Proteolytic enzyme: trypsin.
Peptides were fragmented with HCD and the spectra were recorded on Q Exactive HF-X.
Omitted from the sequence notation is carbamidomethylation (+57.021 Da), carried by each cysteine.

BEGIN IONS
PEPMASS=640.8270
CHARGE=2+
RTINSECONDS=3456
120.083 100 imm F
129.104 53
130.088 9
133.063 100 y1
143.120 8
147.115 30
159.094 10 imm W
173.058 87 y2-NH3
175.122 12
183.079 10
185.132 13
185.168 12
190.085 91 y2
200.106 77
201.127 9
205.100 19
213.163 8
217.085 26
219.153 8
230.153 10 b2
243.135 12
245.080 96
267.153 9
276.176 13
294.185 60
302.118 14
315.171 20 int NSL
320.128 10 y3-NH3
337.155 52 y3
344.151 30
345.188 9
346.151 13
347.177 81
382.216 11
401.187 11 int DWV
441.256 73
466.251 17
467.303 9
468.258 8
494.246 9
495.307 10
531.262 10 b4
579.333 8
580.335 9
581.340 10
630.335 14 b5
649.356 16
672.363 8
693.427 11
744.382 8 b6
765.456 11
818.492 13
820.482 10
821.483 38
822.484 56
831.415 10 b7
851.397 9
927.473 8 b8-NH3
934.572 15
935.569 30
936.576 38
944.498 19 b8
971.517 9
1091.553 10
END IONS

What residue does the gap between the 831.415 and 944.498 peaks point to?
They sit 113.083 apart, and that matches leucine or isoleucine (L/I) (residue mass 113.084).

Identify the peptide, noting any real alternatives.
* TKDWVNSLFGN (prob. 99%)

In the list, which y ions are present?
y1, y2 and y3.

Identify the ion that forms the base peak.
It is imm F at m/z 120.083: the immonium ion of phenylalanine.

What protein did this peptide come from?
Penicillin-binding protein (CNY62_03345, A0A1D2LJQ6, Brochothrix thermosphacta), residues 689 to 699; number of other genes with the same peptide: 1.

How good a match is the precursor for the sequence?
Error in ppm: +15.4 (calculated m/z 640.8171).